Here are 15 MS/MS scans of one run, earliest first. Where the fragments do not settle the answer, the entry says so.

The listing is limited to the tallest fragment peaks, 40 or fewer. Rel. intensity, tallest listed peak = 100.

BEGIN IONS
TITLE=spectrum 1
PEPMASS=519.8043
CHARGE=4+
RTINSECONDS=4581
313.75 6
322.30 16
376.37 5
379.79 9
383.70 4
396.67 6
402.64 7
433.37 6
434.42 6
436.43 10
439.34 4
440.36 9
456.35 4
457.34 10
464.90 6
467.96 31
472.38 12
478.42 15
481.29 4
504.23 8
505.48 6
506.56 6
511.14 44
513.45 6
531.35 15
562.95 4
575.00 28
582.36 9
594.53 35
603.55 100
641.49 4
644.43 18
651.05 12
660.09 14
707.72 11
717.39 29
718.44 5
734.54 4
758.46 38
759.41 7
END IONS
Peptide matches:
1. (tmt)-Q(deam)ATINIGTIGHVAHGK(tmt): 0.60
2. (tmt)-QATIN(deam)IGTIGHVAHGK(tmt): 0.35
These differ only in where the modification sits.
Precursor neutral mass: 2075.188 Da
Assignments, assuming the first: y1 = 376.37, y2 = 433.37, y4 = 641.49, y6++ = 439.34, y7++ = 467.96, y9++ = 575.00, y10++ = 603.55, y11+++ = 440.36, y12++ = 717.39, y12+++ = 478.42, b3 = 531.35, b4 = 644.43, b5 = 758.46, y10-H2O++ = 594.53, y11-H2O++ = 651.05, y11++ or b11-H2O++ = 660.09, b5 13C = 759.41

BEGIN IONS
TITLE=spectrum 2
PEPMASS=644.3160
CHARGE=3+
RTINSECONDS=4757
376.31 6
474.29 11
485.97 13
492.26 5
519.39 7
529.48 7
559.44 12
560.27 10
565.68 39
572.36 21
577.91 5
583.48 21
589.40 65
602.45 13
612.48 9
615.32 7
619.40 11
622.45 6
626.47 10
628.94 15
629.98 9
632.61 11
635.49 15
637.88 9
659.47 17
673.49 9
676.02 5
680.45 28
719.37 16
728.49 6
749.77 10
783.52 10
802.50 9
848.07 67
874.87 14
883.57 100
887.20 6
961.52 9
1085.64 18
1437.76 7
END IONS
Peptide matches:
1. (tmt)-QTTVSNSQQAYQEAF: 0.90
Modified residues: a TMT 6/10/11-plex tag on the N-terminus; Calculated monoisotopic mass: 1929.9271 Da; Share of listed intensity explained: 41%; Backbone bonds with an ion: 8 of 14; Precursor neutral mass: 1929.926 Da
Assignments: b4 = 659.47, b7++ = 474.29, b9++ = 602.45, b10++ = 637.88, b11 = 1437.76, b11++ = 719.37, b12++ = 783.52, b13++ = 848.07, b14++ = 883.57, b8-H2O++ = 529.48, b10-H2O++ = 628.94

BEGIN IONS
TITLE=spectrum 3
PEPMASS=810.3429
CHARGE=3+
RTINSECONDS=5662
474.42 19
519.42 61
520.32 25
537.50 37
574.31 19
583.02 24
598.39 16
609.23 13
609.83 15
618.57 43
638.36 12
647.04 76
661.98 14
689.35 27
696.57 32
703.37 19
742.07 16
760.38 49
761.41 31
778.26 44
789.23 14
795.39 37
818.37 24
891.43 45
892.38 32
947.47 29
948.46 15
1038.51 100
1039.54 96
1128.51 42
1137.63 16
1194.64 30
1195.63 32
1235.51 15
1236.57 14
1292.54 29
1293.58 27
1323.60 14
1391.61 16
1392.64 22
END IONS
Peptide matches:
1. (tmt)-EC(cam)PSDEC(cam)GAGVFMAS(fo)HFDR: 0.90
Modified residues: a TMT 6/10/11-plex tag on the N-terminus, carbamidomethylation on C2, carbamidomethylation on C7 and formylation on S15; Calculated monoisotopic mass: 2428.0085 Da; Share of listed intensity explained: 69%; Backbone bonds with an ion: 13 of 18; Precursor neutral mass: 2428.007 Da
Assignments: y4 = 574.31, y5 = 689.35, y6 = 760.38, y7 = 891.43, y8 = 1038.51, y9 = 1137.63, y10 = 1194.64, y12++ = 661.98, y13++ = 742.07, b2 = 519.42, b4 = 703.37, b5 = 818.37, b6 = 947.47, b6++ = 474.42, b8++ = 583.02, b9 = 1235.51, b9++ = 618.57, b10 = 1292.54, b10++ = 647.04, b11 = 1391.61, b11++ = 696.57, b9-H2O++ = 609.23, b2 13C = 520.32, y6 13C = 761.41, y7 13C = 892.38, b6 13C = 948.46, b9 13C = 1236.57, b10 13C = 1293.58

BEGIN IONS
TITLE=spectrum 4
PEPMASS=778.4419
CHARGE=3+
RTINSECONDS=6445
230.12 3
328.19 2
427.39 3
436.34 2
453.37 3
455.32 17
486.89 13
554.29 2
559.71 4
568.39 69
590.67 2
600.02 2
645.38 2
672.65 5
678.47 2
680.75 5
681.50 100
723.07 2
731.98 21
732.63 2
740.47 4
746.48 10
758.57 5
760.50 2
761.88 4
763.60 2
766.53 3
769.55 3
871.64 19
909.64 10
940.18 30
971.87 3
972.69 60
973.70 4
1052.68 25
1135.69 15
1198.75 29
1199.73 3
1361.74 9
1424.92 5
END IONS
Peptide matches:
1. (tmt)-LVNTTITPEPEPK(tmt)PQPN: 0.90
Modified residues: a TMT 6/10/11-plex tag on the N-terminus and a TMT 6/10/11-plex tag on K13; Calculated monoisotopic mass: 2332.3044 Da; Share of listed intensity explained: 89%; Backbone bonds with an ion: 7 of 16; Precursor neutral mass: 2332.304 Da
Assignments: y2 = 230.12, y4 = 455.32, y6 = 909.64, y8 = 1135.69, y8++ = 568.39, y10 = 1361.74, y10++ = 681.50, y11++ = 731.98, b5 = 758.57, b6 = 871.64, b7 = 972.69, b7++ = 486.89, b9 = 1198.75, b9++ = 600.02, b11 = 1424.92, b13++ = 940.18, b15++ = 1052.68, y10-H2O++ = 672.65, b5-H2O = 740.47, b7 13C = 973.70, b9 13C = 1199.73

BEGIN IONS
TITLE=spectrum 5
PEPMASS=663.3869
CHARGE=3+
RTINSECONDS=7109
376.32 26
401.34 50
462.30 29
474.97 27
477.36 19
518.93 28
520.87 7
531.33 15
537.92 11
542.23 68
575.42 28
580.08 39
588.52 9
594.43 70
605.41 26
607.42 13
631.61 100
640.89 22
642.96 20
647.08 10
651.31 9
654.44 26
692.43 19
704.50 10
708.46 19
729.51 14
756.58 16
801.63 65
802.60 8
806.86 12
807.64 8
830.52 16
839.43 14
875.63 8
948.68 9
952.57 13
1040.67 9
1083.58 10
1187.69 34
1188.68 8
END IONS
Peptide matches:
1. K(tmt)DEDIPLFPVQTK(tmt): 0.90
2. (tmt)-KDEDIPLFPVQTK(tmt): 0.05
These differ only in where the modification sits.
Modified residues: a TMT 6/10/11-plex tag on K1 and a TMT 6/10/11-plex tag on K13; Calculated monoisotopic mass: 1987.1396 Da; Share of listed intensity explained: 53%; Backbone bonds with an ion: 8 of 12; Precursor neutral mass: 1987.139 Da
Assignments, assuming the first: y1 = 376.32, y2 = 477.36, y3 = 605.41, y4 = 704.50, y5 = 801.63, y5++ = 401.34, y6 = 948.68, y6++ = 474.97, y7++ = 531.33, y8++ = 580.08, b5 = 830.52, b7 = 1040.67, b7++ = 520.87, b8 = 1187.69, b8++ = 594.43, b9++ = 642.96, b10++ = 692.43, b11++ = 756.58, b12++ or y12-H2O++ = 806.86, y5 13C = 802.60, b8 13C = 1188.68

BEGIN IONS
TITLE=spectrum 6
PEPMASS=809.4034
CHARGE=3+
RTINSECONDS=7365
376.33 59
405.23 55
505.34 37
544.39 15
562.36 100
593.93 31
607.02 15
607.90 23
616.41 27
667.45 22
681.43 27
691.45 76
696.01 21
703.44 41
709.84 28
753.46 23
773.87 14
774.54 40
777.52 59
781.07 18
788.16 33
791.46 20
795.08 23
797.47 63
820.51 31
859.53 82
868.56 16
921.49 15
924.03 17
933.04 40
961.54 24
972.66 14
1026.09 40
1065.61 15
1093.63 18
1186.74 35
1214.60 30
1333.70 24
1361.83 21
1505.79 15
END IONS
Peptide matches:
1. (tmt)-GSLESPATDVFGS(fo)TEEGEK(tmt): 0.45
2. (tmt)-GSLESPAT(fo)DVFGSTEEGEK(tmt): 0.30
These differ only in where the modification sits.
Precursor neutral mass: 2425.188 Da
Assignments, assuming the first: y1 = 376.33, y2 = 505.34, y3 = 562.36, y4 = 691.45, y5 = 820.51, y6 = 921.49, y8 = 1093.63, b4 = 616.41, b5 = 703.44, b8 = 972.66, b10 = 1186.74, b10++ = 593.93, b11 = 1333.70, b11++ = 667.45, b12++ = 696.01, b13 = 1505.79, b13++ = 753.46, b15++ = 868.56, b16++ = 933.04, b18++ = 1026.09, b14-H2O++ = 795.08, b15-H2O++ = 859.53, b16-H2O++ = 924.03, b9++ or y3-H2O = 544.39, b17++ or y16-H2O++ = 961.54

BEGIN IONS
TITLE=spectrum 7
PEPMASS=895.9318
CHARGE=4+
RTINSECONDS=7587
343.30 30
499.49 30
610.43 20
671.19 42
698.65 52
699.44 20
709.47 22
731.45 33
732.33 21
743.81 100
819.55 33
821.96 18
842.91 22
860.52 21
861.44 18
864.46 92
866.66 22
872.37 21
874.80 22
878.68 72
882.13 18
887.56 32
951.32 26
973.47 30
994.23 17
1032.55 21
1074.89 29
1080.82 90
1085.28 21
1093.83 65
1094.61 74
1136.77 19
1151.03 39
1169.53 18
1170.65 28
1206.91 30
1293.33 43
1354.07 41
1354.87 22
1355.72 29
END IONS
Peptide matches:
1. (tmt)-LPVAVNEQTGN(deam)GERDEMDLLGDHEENLAER: 0.60
Precursor neutral mass: 3579.698 Da
Assignments: y6 = 731.45, y7 = 860.52, y8++ = 499.49, y10 = 1169.53, y12++ = 698.65, y19+++ = 743.81, b1 = 343.30, b4 = 610.43, b5 = 709.47, b8 = 1080.82, b11 = 1354.07, b18++ = 1093.83, b20++ = 1206.91, b25+++ = 994.23, b11 13C = 1354.87

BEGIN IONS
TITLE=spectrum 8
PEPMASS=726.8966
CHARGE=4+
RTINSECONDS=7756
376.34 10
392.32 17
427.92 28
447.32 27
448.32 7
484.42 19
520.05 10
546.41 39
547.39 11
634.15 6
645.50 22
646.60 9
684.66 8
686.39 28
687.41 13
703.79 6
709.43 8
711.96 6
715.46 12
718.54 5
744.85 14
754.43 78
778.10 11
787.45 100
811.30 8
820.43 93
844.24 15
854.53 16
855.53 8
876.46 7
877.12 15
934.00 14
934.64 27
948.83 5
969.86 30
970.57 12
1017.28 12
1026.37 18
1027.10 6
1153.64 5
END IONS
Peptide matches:
1. (tmt)-NIDNPALADIYT(fo)EHAHQVVVAK(tmt): 0.85
Modified residues: a TMT 6/10/11-plex tag on the N-terminus, formylation on T12 and a TMT 6/10/11-plex tag on K22; Calculated monoisotopic mass: 2903.5547 Da; Share of listed intensity explained: 82%; Backbone bonds with an ion: 12 of 21; Precursor neutral mass: 2903.557 Da
Assignments: y1 = 376.34, y2 = 447.32, y3 = 546.41, y4 = 645.50, y13++ = 876.46, y14++ = 934.00, y15++ = 969.86, y16++ = 1026.37, y16+++ = 684.66, b4 = 686.39, b5++ = 392.32, b6 = 854.53, b7++ = 484.42, b8++ = 520.05, b9 = 1153.64, b11++ = 715.46, b15++ = 948.83, b18+++ = 754.43, b19+++ = 787.45, b6++ or y6-H2O++ = 427.92, y12++ or b20+++ = 820.43, b16++ or y16-H2O++ = 1017.28, y2 13C = 448.32, y3 13C = 547.39, y4 13C = 646.60, b4 13C = 687.41, b6 13C = 855.53

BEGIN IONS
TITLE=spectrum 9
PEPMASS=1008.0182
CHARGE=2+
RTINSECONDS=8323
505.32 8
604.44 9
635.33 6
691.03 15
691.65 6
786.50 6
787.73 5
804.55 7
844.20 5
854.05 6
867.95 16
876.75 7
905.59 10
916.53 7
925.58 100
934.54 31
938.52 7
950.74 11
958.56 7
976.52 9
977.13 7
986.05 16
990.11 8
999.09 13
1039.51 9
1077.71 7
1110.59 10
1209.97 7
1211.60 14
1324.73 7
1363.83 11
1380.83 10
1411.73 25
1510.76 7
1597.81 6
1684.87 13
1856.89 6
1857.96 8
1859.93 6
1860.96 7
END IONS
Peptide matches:
1. (tmt)-TSSVSLTATFRPQEDF: 0.99
Modified residues: a TMT 6/10/11-plex tag on the N-terminus; Calculated monoisotopic mass: 2014.0210 Da; Share of listed intensity explained: 70%; Backbone bonds with an ion: 12 of 15; Precursor neutral mass: 2014.022 Da
Assignments: y5 = 635.33, y7 = 938.52, y8 = 1039.51, y9 = 1110.59, y10 = 1211.60, y11 = 1324.73, y12 = 1411.73, y13 = 1510.76, y14 = 1597.81, y15 = 1684.87, b3 = 505.32, b4 = 604.44, b6 = 804.55, b7 = 905.59, b8 = 976.52, b9 = 1077.71, b11 = 1380.83, b11++ = 691.03, b14++ = 867.95, b15++ = 925.58, b6-H2O = 786.50, b8-H2O = 958.56, b11-NH3 = 1363.83, p-H2O++ = 999.09

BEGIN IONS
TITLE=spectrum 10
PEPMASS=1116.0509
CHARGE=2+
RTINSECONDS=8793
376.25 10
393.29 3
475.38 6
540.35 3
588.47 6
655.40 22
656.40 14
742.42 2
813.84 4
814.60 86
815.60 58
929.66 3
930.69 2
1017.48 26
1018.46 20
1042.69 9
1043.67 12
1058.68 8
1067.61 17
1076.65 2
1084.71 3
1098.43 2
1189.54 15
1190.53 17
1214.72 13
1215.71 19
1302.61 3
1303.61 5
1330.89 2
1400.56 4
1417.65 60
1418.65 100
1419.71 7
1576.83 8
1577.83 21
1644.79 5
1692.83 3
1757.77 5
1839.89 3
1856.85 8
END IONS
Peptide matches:
1. (tmt)-YFDSC(cam)N(deam)GDLDPEIVK(tmt): 0.99
Modified residues: a TMT 6/10/11-plex tag on the N-terminus, carbamidomethylation on C5, deamidation on N6 and a TMT 6/10/11-plex tag on K15; Calculated monoisotopic mass: 2230.0869 Da; Share of listed intensity explained: 58%; Backbone bonds with an ion: 11 of 14; Precursor neutral mass: 2230.087 Da
Assignments: y1 = 376.25, y2 = 475.38, y3 = 588.47, y5 = 814.60, y6 = 929.66, y7 = 1042.69, y9 = 1214.72, y12 = 1576.83, b1 = 393.29, b2 = 540.35, b3 = 655.40, b4 = 742.42, b6 = 1017.48, b8 = 1189.54, b9 = 1302.61, b10 = 1417.65, b10-NH3 = 1400.56, y5 13C = 815.60, y6 13C = 930.69, b6 13C = 1018.46

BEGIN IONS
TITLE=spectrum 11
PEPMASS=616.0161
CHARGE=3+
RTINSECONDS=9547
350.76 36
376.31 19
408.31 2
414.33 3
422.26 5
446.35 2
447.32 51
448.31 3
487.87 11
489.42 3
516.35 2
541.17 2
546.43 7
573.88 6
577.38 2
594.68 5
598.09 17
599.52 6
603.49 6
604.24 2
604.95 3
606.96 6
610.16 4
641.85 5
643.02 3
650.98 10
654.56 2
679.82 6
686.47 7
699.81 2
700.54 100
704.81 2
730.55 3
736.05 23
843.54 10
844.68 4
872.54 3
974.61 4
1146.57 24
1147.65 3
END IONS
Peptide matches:
1. (tmt)-INIC(cam)LMGDPGVAK(tmt): 0.99
Modified residues: a TMT 6/10/11-plex tag on the N-terminus, carbamidomethylation on C4 and a TMT 6/10/11-plex tag on K13; Calculated monoisotopic mass: 1845.0258 Da; Share of listed intensity explained: 80%; Backbone bonds with an ion: 9 of 12; Precursor neutral mass: 1845.026 Da
Assignments: y1 = 376.31, y2 = 447.32, y3 = 546.43, y4 = 603.49, y5 = 700.54, y5++ = 350.76, y6++ = 408.31, y7 = 872.54, b4 = 730.55, b5 = 843.54, b6 = 974.61, b6++ = 487.87, b7++ = 516.35, b8 = 1146.57, b8++ = 573.88, b10++ = 650.98, b12++ = 736.05, b10-H2O++ = 641.85, y2 13C = 448.31, b5 13C = 844.68, b8 13C = 1147.65

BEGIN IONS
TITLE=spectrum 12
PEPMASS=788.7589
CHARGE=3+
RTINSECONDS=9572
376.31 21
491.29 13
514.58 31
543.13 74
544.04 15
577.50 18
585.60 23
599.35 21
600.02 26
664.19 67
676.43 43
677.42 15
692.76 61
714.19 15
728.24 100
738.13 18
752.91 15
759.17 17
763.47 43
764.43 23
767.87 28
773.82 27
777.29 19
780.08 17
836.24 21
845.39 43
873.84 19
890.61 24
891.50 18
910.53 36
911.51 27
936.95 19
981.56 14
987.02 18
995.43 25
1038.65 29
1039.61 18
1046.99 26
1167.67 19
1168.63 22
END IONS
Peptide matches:
1. (tmt)-YPSLSLHGIEGAFSGS(fo)GAK(tmt): 0.85
Modified residues: a TMT 6/10/11-plex tag on the N-terminus, formylation on S16 and a TMT 6/10/11-plex tag on K19; Calculated monoisotopic mass: 2363.2527 Da; Share of listed intensity explained: 69%; Backbone bonds with an ion: 12 of 18; Precursor neutral mass: 2363.255 Da
Assignments: y1 = 376.31, y5 = 676.43, y6 = 763.47, y7 = 910.53, y8 = 981.56, y8++ = 491.29, y9 = 1038.65, y10 = 1167.67, y13++ = 738.13, b3 = 577.50, b6 = 890.61, b7++ = 514.58, b8++ = 543.13, b9++ = 599.35, b10++ = 664.19, b11++ = 692.76, b12++ = 728.24, b14++ = 845.39, b15++ = 873.84, b18++ = 995.43, y5 13C = 677.42, y6 13C = 764.43, y9 13C = 1039.61

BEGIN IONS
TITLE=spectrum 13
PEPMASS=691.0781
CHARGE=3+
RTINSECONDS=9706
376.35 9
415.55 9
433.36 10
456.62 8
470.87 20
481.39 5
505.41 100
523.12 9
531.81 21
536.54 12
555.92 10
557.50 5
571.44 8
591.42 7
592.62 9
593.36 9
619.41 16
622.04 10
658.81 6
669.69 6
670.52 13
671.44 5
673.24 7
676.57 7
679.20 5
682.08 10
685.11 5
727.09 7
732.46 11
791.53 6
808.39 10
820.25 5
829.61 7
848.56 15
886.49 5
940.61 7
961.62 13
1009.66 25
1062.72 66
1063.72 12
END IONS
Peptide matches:
1. (tmt)-YVVVTGITPT(-h2o)PLGEGK(tmt): 0.85
Modified residues: a TMT 6/10/11-plex tag on the N-terminus, dehydration on T10 and a TMT 6/10/11-plex tag on K16; Calculated monoisotopic mass: 2070.2131 Da; Share of listed intensity explained: 75%; Backbone bonds with an ion: 10 of 15; Precursor neutral mass: 2070.212 Da
Assignments: y1 = 376.35, y2 = 433.36, y4 = 619.41, y5 = 732.46, y6 = 829.61, y6++ = 415.55, y8 = 1009.66, y8++ = 505.41, y9++ = 555.92, b3 = 591.42, b5 = 791.53, b6 = 848.56, b7 = 961.62, b7++ = 481.39, b8 = 1062.72, b8++ = 531.81, b10++ = 622.04, b11++ = 670.52, b12++ = 727.09, b14++ = 820.25, b8-H2O++ = 523.12, b9-H2O++ = 571.44, p-H2O+++ = 685.11, b8 13C = 1063.72

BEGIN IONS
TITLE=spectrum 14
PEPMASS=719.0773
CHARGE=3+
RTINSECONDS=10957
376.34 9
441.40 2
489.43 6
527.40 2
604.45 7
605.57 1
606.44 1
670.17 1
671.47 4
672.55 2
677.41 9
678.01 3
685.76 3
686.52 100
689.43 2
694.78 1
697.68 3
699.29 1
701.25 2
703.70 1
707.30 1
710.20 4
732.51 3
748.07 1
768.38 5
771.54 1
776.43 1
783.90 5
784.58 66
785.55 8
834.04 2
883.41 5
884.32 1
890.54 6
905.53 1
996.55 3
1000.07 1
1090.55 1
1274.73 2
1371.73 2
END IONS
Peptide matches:
1. (tmt)-VVVSGLPPSGS(fo)WQDLK(tmt): 0.70
2. (tmt)-VVVSGLPPS(fo)GSWQDLK(tmt): 0.10
These differ only in where the modification sits.
Precursor neutral mass: 2154.210 Da
Assignments, assuming the first: y1 = 376.34, y2 = 489.43, y3 = 604.45, y4 = 732.51, y9 = 1274.73, y10 = 1371.73, y10++ = 686.52, b3 = 527.40, b5 = 671.47, b6 = 784.58, b15++ = 890.54, y10-H2O++ = 677.41, y3 13C = 605.57, b5 13C = 672.55, b6 13C = 785.55

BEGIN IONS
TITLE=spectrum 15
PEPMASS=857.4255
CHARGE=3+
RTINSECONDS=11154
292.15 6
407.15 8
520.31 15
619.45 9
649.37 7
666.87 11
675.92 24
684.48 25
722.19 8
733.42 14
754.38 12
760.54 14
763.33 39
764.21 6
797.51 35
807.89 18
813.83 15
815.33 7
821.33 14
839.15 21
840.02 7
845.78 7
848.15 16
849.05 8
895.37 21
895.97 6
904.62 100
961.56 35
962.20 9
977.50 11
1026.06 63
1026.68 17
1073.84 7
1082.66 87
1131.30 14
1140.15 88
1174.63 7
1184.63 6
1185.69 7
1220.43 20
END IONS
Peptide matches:
1. (tmt)-EENVGLHQTLDQTLNELN(deam)C(cam)I: 0.98
Modified residues: a TMT 6/10/11-plex tag on the N-terminus, deamidation on N18 and carbamidomethylation on C19; Calculated monoisotopic mass: 2569.2533 Da; Share of listed intensity explained: 76%; Backbone bonds with an ion: 10 of 19; Precursor neutral mass: 2569.255 Da
Assignments: y2 = 292.15, y3 = 407.15, y4 = 520.31, y5 = 649.37, y6 = 763.33, y8 = 977.50, b9++ = 619.45, b10++ = 675.92, b11++ = 733.42, b12++ = 797.51, b13++ = 848.15, b14++ = 904.62, b15++ = 961.56, b16++ = 1026.06, b17++ = 1082.66, b18++ = 1140.15, b10-H2O++ = 666.87, b13-H2O++ = 839.15, b17-H2O++ = 1073.84, b18-H2O++ = 1131.30, y10 or b19++ = 1220.43, y6 13C = 764.21

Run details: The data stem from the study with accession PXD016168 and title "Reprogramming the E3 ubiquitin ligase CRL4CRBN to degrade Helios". The material is from Homo sapiens. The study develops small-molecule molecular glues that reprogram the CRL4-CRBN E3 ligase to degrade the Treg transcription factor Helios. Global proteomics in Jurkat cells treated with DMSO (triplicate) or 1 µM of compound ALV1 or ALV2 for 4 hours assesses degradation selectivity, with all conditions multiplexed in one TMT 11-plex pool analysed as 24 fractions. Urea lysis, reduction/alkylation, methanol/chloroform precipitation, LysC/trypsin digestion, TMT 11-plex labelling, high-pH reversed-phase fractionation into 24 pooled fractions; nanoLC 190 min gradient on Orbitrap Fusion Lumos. Experimental condition: run type: fraction series; strain: Jurkat; material: cells; health: T-cell acute lymphoblastic leukemia cell line; time: 4 hours; tmt channels: vehicle (DMSO) x3, ALV1 1 µM, ALV2 1 µM; fraction: 22. The digestion used trypsin. Spectra from Orbitrap Fusion Lumos, fragmentation method CID. Fragment m/z values are accurate only to about 0.5.